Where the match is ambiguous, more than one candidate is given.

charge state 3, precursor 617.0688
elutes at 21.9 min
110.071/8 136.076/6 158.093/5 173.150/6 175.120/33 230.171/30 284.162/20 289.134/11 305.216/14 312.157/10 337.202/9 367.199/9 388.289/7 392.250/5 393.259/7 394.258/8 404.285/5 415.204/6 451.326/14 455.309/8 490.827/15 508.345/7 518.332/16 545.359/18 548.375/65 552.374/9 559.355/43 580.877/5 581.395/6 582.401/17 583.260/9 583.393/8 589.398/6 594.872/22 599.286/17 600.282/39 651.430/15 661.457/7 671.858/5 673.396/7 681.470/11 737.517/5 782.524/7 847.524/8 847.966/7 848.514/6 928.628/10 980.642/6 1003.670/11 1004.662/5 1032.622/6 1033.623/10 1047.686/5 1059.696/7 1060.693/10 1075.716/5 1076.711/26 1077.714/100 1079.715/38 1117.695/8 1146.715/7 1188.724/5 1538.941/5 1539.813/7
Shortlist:
  [+304.2071]-K[+304.2071]TAAHAIPK[+304.2071] 99%
Elemental formula: C66[13C]21H148N16[15N]6O20
Calculated monoisotopic mass: 1848.1767 Da
Matched intensity: 25%
Bonds covered: 7 of 8
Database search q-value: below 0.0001
Taxon: Mus musculus
Neutral mass: 1848.185 Da
Order not fixed by the main ion series: T2-A3
Explained peaks: [(548.375, "y2"), (559.355, "b5²⁺"), (594.872, "b6²⁺"), (490.827, "b4²⁺"), (451.326, "y1"), (305.216, "tag ion"), (455.309, "b3²⁺"), (1117.695, "b5"), (110.071, "Imm-H"), (661.457, "y3"), (980.642, "b4"), (1188.724, "b6"), (737.517, "b1")]

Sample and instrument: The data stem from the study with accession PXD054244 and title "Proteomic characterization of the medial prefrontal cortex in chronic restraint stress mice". This one is from Mus musculus. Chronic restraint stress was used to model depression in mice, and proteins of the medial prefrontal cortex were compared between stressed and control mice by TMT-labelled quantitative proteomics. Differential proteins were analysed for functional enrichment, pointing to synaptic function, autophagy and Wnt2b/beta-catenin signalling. Sample details: material: medial prefrontal cortex. The digestion used trypsin. Measurements were performed with Orbitrap Fusion Lumos as the instrument.